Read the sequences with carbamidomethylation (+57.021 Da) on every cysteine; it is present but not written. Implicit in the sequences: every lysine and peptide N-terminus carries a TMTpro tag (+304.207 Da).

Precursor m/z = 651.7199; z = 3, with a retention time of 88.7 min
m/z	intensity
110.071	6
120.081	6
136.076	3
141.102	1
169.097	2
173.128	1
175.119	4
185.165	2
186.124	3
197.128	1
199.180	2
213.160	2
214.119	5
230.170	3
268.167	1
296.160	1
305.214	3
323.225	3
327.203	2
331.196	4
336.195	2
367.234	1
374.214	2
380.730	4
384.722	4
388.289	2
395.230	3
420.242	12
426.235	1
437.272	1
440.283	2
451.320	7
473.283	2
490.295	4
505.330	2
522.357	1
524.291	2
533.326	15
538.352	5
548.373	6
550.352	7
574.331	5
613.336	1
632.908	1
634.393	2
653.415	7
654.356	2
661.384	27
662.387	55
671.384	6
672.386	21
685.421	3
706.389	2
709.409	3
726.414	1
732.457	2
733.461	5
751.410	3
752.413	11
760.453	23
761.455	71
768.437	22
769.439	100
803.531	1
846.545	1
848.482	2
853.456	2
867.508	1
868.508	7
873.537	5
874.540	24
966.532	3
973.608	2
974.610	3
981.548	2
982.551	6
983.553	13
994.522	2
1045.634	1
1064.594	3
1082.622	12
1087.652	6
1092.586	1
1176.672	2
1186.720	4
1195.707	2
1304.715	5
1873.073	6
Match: DIQVIVNVPPTVQAR (prob. 0.99)
Modifications: only the fixed ones | Elemental formula: C81[13C]7H150N22[15N]2O25 | Monoisotopic mass: 1952.1380 Da | Mass error: -0.0 ppm | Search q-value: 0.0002 | Measured neutral mass: 1952.138 Da
Annotated peaks:
m/z 175.119: y1+
m/z 374.214: y3+
m/z 473.283: y4+
m/z 574.331: y5+
m/z 671.384: y6+
m/z 336.195: y6++
m/z 768.437: y7+
m/z 384.722: y7++
m/z 867.508: y8+
m/z 981.548: y9+
m/z 420.242: b1+
m/z 533.326: b2+
m/z 661.384: b3+
m/z 760.453: b4+
m/z 873.537: b5+
m/z 654.356: y6-NH3+
m/z 751.410: y7-NH3+
m/z 1176.672: y11-NH3+
m/z 505.330: a2+
m/z 732.457: a4+
m/z 296.160: PPT internal
m/z 327.203: IVN internal
m/z 395.230: VPPT internal
m/z 426.235: PTVQ internal
m/z 305.214: intact tag

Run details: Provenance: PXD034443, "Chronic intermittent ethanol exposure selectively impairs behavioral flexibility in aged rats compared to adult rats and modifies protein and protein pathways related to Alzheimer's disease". Taxon: Rattus norvegicus. Digestion of the proteins employed trypsin. Acquisition was done on Q Exactive HF.